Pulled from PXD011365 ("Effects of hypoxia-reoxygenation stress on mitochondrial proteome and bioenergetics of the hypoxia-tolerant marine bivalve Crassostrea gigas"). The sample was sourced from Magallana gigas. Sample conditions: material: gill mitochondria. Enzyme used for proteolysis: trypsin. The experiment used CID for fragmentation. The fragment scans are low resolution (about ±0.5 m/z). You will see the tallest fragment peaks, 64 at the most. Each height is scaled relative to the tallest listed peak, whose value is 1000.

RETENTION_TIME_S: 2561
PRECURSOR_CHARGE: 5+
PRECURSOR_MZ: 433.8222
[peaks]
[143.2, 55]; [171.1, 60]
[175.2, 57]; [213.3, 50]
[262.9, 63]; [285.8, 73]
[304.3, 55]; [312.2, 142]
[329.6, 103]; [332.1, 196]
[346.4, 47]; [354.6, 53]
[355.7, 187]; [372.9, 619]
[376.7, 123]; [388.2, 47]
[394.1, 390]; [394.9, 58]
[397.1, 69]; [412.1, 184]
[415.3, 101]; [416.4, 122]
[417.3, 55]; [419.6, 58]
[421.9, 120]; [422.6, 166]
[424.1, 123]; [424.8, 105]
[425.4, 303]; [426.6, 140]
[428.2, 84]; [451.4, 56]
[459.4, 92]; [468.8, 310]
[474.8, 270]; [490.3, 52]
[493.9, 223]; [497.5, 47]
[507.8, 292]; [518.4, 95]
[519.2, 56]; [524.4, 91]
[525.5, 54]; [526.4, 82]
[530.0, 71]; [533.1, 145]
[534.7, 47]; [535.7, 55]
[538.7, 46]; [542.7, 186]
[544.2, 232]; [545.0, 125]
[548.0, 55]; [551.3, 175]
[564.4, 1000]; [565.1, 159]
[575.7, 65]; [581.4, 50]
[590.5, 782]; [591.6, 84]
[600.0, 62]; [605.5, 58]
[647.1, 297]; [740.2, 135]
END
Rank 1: LKHNDRNDADLEGYVIHR
P(correct): 99%
Mods: none
Formula: C92H145N31O30
Calculated monoisotopic mass: 2164.0774 Da
Explained intensity: 40%
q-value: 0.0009
Neutral mass: 2164.075 Da
What each peak is: [(175.2, "y1"), (312.2, "y2"), (355.7, "b9+++"), (372.9, "y6++"), (394.1, "b10+++"), (425.4, "y3"), (474.8, "b12+++"), (493.9, "y8++ or b13+++"), (524.4, "y4"), (533.1, "b9++"), (551.3, "y9++"), (590.5, "b10++"), (647.1, "b11++"), (740.2, "b13++")]